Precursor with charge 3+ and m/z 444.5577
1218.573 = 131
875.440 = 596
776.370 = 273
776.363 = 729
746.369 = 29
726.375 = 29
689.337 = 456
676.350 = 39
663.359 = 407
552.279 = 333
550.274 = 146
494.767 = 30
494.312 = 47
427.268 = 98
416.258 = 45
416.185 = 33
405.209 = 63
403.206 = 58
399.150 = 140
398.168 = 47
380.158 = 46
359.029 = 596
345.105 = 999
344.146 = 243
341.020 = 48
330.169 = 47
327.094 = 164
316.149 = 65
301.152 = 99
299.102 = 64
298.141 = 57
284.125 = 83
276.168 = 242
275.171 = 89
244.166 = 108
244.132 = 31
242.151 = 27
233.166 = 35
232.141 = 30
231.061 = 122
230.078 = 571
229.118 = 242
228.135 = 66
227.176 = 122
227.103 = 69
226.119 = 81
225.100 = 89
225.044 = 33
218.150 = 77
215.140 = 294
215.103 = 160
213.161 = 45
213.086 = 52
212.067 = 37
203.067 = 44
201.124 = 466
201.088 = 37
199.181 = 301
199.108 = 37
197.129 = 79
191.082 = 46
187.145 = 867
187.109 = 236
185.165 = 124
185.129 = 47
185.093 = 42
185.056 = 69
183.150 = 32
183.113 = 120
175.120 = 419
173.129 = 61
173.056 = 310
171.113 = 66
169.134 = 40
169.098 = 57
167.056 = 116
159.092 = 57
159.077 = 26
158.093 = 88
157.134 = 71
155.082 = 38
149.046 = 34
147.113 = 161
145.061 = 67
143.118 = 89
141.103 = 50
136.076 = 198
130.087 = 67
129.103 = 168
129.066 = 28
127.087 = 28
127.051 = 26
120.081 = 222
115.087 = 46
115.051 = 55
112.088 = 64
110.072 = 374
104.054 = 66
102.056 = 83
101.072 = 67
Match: IDDIVSHFETR
Match confidence: 99%
Modifications: none
Theoretical neutral mass: 1330.6517 Da
Mass error: -0.3 ppm
Explained intensity: 30%
Bonds covered: 10 of 10
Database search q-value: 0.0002
From protein: CobQ/CobB/MinD/ParA nucleotide binding domain protein (SRIMR7_10690, A0ABY3YXA1)
Protein positions: 827-837
Species: Streptomyces rimosus
Neutral mass: 1330.651 Da
Peak annotations: 102.056 imm E; 110.072 imm H; 112.088 imm R-NH3; 120.081 imm F; 158.093 y1-NH3; 175.120 y1; 201.124 a2; 229.118 b2; 276.168 y2; 316.149 a3; 344.146 b3; 405.209 y3; 494.767 y8(2+); 552.279 y4; 689.337 y5; 776.370 y6; 875.440 y7; 1218.573 y10

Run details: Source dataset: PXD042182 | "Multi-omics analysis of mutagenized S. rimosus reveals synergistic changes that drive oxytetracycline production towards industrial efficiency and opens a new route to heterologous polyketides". The sample comes from Streptomyces rimosus subsp. rimosus. The sample: material: cells. The digestion used trypsin. Source instrument: Q Exactive HF. The software merged each recognised isotope cluster into one peak at charge 1.